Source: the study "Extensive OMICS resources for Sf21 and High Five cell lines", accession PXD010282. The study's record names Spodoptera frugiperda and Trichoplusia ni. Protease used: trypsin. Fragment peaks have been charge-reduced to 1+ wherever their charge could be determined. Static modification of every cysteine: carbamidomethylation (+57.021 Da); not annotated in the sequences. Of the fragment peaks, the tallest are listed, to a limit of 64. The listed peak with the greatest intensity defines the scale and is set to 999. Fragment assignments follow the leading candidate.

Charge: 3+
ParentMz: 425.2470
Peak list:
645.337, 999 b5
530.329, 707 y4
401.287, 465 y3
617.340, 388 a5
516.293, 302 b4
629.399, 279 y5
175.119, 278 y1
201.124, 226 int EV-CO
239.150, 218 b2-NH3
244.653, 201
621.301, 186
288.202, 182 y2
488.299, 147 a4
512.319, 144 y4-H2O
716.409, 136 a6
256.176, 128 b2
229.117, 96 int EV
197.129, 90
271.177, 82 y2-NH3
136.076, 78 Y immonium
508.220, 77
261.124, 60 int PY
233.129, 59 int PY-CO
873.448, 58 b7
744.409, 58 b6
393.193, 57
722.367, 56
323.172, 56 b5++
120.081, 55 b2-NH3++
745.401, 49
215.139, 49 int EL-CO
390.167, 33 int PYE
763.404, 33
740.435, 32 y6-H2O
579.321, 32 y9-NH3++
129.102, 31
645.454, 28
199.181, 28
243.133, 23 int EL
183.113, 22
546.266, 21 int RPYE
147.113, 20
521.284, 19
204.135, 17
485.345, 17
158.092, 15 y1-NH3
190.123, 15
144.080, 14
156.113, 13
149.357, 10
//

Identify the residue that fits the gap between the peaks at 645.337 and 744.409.
The peaks are 99.072 apart, matching valine (V) with residue mass 99.068.

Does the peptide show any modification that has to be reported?
No.

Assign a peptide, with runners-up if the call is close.
VRPYEVELIR
Confidence in the match: almost certain, 99%
Competing matches: none in contention